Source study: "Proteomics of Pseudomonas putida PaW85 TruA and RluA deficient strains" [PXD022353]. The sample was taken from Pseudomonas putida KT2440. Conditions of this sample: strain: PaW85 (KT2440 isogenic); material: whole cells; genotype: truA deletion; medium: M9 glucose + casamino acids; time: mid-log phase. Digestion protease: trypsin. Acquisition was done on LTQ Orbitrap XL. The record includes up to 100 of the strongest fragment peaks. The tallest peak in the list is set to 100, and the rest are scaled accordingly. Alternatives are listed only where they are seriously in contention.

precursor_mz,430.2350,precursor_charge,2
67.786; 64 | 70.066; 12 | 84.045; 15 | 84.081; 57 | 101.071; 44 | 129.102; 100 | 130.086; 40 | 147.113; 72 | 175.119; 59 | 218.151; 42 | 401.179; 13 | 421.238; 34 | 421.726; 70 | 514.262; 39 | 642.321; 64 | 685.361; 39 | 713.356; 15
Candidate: RDELQAK (high)
Mods: none
Chemical formula: C35H62N12O13
Calculated monoisotopic mass: 858.4559 Da
Matched intensity: 78%
Backbone bonds with an ion: 4 of 6
Source protein: Malate synthase G (glcB, Q88QX8)
Residues: 57-63
Measured neutral mass: 858.455 Da
Residues whose order the peaks leave open: R1-E3
Assignments:
  84.045 imm(E-H2O)
  84.081 imm(K-NH3)
  101.071 imm(Q)
  129.102 y1-H2O
  130.086 y1-NH3
  147.113 y1
  218.151 y2
  401.179 b3
  421.726 p-NH3 2+
  514.262 b4
  642.321 b5
  685.361 a6
  713.356 b6